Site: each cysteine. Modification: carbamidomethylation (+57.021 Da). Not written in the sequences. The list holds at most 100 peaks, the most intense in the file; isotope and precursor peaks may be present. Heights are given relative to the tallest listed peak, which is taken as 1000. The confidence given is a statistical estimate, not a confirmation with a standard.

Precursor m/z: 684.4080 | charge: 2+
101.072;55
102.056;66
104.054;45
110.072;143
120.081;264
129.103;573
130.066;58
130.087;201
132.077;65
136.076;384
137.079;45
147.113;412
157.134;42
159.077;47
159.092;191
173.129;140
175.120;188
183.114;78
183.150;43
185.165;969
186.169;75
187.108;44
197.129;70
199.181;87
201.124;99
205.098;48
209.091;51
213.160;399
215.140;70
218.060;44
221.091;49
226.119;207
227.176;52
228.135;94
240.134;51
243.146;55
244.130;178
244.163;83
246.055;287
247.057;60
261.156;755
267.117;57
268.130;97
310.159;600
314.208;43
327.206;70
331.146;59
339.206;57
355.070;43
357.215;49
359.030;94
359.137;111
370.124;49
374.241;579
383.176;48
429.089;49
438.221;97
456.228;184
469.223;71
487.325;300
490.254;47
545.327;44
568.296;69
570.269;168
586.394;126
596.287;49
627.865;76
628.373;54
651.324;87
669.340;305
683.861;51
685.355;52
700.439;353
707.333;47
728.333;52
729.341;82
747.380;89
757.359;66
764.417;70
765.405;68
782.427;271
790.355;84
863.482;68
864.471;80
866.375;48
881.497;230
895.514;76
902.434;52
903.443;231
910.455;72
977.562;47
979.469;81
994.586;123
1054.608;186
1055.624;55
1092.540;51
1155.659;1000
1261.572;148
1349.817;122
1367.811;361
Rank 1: LVTK[Biotin]NVILNK
Conf.: probable
Share of listed intensity explained: 62% | Cleavages seen: 9 of 9 | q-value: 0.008 | From protein: Amine oxidase domain-containing protein (SMACR_02507, A0A8S8ZV60) | Location: 188-197 | Protein's organism: Sordaria macrospora | Precursor neutral mass: 1366.801 Da | Order not shown by the fragments: none
Peak assignments: 129.103 y(1)-H2O+, 130.087 y(1)-NH3+, 147.113 y(1)+, 173.129 internal VT-CO, 183.114 internal VT-H2O, 185.165 a(2)+, 186.169 a(2)+ isotope, 199.181 internal IL-CO, 201.124 internal VT, 213.160 b(2)+, 227.176 internal IL, 228.135 internal LN, 243.146 y(2)-H2O+, 244.130 y(2)-NH3+, 261.156 y(2)+, 314.208 b(3)+, 327.206 internal NVI, 357.215 y(3)-NH3+, 374.241 y(3)+, 438.221 internal TK[Biotin]-H2O, 456.228 internal TK[Biotin], 469.223 internal K[Biotin]N, 487.325 y(4)+, 545.327 b(8)-H2O++, 568.296 internal K[Biotin]NV, 570.269 internal TK[Biotin]N, 586.394 y(5)+, 627.865 y(9)++, 628.373 y(9)++ isotope, 669.340 internal VTK[Biotin]N, 700.439 y(6)+, 764.417 b(5)-H2O+, 765.405 b(5)-NH3+, 782.427 b(5)+, 863.482 b(6)-H2O+, 864.471 b(6)-NH3+, 881.497 b(6)+, 977.562 b(7)-NH3+, 994.586 b(7)+, 1054.608 y(7)+, 1155.659 y(8)+, 1367.811 p+

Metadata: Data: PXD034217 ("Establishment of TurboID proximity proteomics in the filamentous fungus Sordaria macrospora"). The material is from Sordaria macrospora. Sample details: material: mycelium; medium: Sordaria Westergaard's medium with 50 nM biotin and 40 mg/L arginine; time: 4 days growth; treatment: biotin boost 10 µM, 30 min; extract: biotin affinity purification (Strep-Tactin). Proteolysis: trypsin. MS instrument: Q Exactive HF. Fragments with a clear isotope pattern were recalculated as singly charged ions.